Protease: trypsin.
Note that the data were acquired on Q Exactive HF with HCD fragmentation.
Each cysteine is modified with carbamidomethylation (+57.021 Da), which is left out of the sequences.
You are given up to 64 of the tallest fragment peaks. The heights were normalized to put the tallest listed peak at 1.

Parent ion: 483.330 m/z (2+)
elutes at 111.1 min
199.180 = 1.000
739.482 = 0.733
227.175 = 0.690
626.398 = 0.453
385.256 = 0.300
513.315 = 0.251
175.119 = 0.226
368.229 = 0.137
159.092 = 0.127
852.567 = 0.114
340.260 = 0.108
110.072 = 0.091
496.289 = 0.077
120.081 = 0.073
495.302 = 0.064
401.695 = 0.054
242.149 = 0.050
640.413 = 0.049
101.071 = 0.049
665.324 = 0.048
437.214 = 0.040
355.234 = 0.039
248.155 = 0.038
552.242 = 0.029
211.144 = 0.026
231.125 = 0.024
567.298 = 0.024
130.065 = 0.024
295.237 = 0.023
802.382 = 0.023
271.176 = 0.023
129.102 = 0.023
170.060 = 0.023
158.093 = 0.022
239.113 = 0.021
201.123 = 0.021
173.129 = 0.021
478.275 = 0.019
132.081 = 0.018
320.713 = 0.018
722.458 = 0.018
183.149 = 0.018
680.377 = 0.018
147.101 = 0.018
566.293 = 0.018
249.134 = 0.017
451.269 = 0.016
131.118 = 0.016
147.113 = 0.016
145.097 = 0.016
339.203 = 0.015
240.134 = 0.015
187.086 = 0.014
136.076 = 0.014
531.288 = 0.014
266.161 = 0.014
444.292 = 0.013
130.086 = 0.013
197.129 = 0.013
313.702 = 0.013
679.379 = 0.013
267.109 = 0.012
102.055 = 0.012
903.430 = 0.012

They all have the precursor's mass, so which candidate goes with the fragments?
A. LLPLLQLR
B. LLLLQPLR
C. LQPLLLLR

B. Matched b and y fragment ions: 4 for A, 9 for B and 4 for C.

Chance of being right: 0.99
Peak identities:
175.119 y1
385.256 y3
513.315 y4
626.398 y5
313.702 y5^2
739.482 y6
852.567 y7
227.175 b2
340.260 b3
158.093 y1-NH3
271.176 y2-NH3
368.229 y3-NH3
495.302 y4-H2O
496.289 y4-NH3
722.458 y6-NH3
199.180 a2
183.149 internal-PL-CO
211.144 internal-PL
242.149 internal-LQ
339.203 internal-LQP
355.234 internal-LLQ
101.071 imm(Q)